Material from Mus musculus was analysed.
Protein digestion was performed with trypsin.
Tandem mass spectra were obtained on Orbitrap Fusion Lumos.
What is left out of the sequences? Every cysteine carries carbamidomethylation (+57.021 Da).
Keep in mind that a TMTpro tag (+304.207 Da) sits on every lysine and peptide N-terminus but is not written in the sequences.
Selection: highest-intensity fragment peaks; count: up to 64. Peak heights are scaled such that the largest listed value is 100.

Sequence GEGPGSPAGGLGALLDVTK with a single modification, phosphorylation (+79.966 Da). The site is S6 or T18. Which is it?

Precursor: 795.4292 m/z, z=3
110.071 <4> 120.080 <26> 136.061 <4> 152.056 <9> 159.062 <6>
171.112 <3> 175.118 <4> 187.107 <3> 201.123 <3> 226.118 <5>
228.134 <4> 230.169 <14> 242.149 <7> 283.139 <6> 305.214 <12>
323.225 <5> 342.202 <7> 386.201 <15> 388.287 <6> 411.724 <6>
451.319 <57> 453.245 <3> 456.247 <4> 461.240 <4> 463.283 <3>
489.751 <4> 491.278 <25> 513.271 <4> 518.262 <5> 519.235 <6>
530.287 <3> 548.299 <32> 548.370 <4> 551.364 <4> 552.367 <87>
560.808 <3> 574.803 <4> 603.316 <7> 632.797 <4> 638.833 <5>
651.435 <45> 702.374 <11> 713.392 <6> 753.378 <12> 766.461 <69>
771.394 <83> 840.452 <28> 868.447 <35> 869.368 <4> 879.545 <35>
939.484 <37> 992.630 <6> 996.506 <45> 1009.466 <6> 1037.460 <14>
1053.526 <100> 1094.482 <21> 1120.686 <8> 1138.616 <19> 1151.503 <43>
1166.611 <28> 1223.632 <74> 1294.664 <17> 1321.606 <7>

The ion evidence from y2 at 552.367, y3 at 651.435 and y4 at 766.461 matches a modified S6 and not a modification on T18. Site assignment: S6 (GEGPGS(ph)PAGGLGALLDVTK).

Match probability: 99%
Labelled peaks: 451.319 y1 | 552.367 y2 | 651.435 y3 | 766.461 y4 | 879.545 y5 | 992.630 y6 | 1120.686 y8 | 491.278 b2 | 548.299 b3 | 702.374 b5 | 869.368 b6 | 1037.460 b8 | 1094.482 b9 | 1151.503 b10 | 1321.606 b12 | 530.287 b3-H2O | 771.394 b6-H3PO4 | 868.447 b7-H3PO4 | 939.484 b8-H3PO4 | 996.506 b9-H3PO4 | 1053.526 b10-H3PO4 | 1166.611 b11-H3PO4 | 1223.632 b12-H3PO4 | 1294.664 b13-H3PO4 | 463.283 a2 | 1009.466 a8 | 171.112 internal GL | 201.123 internal VT | 226.118 internal PAG | 228.134 internal GGL | 242.149 internal LGA | 283.139 internal PAGG | 342.202 internal LLD | 453.245 internal PAGGLG | 305.214 intact tag